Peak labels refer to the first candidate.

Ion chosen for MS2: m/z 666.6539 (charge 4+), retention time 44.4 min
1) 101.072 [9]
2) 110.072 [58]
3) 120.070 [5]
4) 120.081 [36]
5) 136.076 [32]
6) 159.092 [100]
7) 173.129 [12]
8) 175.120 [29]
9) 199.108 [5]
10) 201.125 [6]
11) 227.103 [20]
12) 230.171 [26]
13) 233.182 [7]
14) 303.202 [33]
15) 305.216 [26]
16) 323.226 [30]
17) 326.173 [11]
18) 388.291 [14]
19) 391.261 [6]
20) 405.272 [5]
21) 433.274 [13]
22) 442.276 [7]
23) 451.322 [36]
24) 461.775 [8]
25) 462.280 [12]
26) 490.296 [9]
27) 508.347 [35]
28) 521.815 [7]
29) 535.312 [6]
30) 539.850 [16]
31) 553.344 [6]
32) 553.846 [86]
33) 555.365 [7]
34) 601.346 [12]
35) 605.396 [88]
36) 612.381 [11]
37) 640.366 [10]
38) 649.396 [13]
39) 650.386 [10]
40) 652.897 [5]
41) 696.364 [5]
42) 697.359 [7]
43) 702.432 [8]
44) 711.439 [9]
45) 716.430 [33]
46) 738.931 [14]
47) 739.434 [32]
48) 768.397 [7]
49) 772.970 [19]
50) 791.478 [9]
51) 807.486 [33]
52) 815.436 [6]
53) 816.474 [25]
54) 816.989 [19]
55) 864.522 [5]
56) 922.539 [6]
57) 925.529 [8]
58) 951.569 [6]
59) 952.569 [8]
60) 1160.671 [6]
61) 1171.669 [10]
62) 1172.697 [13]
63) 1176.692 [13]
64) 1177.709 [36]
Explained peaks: [(451.32, "y1 +K[TMTpro]"), (508.35, "y2 +G"), (605.40, "y3 +P"), (303.20, "y3++"), (791.48, "y4 +W"), (433.27, "b1 +[TMTpro]-Q"), (490.30, "b2 +G"), (553.85, "b5++ +PSK[TMTpro]"), (716.43, "b8++ +PEV"), (772.97, "b9++ +L"), (807.49, "b10-H2O++"), (864.52, "b11-NH3++"), (173.13, "int. LS-CO"), (199.11, "int. PE-CO"), (201.13, "int. LS"), (227.10, "int. PE"), (326.17, "int. PEV"), (101.07, "Q immonium"), (159.09, "W immonium"), (305.22, "intact tag")]
Putative peptide: [TMTpro]-QGPSK[TMTpro]PEVLSIQWPGK[TMTpro]
ID confidence: 0.99
Precursor error: +8.9 ppm | Intensity explained: 49% | Protein match: N-terminal EF-hand calcium-binding protein 1 (Necab1, Q8BG18) | Residues: 166-181 | Species: Mus musculus

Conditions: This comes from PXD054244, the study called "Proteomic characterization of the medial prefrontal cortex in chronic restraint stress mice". The sample derives from Mus musculus. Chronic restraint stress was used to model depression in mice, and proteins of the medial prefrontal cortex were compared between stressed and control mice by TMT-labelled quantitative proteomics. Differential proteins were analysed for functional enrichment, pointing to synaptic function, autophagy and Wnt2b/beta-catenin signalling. The proteins were cleaved with trypsin. The instrument used was Orbitrap Fusion Lumos.